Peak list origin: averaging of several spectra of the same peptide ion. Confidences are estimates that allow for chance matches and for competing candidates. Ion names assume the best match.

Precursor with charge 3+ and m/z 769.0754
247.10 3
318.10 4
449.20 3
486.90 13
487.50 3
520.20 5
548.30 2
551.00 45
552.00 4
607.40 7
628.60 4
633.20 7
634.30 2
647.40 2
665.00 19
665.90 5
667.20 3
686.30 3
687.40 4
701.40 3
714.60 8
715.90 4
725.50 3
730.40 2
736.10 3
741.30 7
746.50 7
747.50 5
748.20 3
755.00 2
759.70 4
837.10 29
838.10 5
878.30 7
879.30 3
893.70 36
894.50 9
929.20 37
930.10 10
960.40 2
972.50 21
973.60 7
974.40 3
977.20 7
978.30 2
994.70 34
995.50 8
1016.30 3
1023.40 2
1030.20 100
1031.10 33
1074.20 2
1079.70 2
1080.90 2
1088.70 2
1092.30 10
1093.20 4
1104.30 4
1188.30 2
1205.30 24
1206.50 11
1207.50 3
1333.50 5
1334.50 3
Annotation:
| m/z | ion |
|---|---|
| 548.30 | y5+ |
| 647.40 | y6+ |
| 972.50 | y9+ |
| 486.90 | y9++ |
| 551.00 | y10++ |
| 607.40 | y11++ |
| 665.00 | y12++ |
| 714.60 | y13++ |
| 837.10 | y15++ |
| 893.70 | y16++ |
| 929.20 | y17++ |
| 994.70 | y18++ |
| 1030.20 | y19++ |
| 247.10 | b2+ |
| 318.10 | b3+ |
| 449.20 | b4+ |
| 520.20 | b5+ |
| 633.20 | b6+ |
| 878.30 | b8+ |
| 1092.30 | b10+ |
| 1205.30 | b11+ |
| 1333.50 | b12+ |
| 667.20 | b12++ |
| 715.90 | b13++ |
| 1023.40 | b19++ |
| 960.40 | b9-NH3+ |
| 634.30 | b6+ M+1 |
| 973.60 | y9+ M+1 |
| 1093.20 | b10+ M+1 |
| 1206.50 | b11+ M+1 |
| 1334.50 | b12+ M+1 |
First choice: VFAMAINMVDIKPEVVC[+57.0215]GAIK (prob. 99%)
PTMs: carbamidomethylation on C17 | Molecular formula: C103H173N25O28S3 | Explained intensity: 74%

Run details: Sample species: Gallus gallus. Peptides were fragmented with CID. Low-resolution MS/MS; allow 0.5 m/z on fragment masses.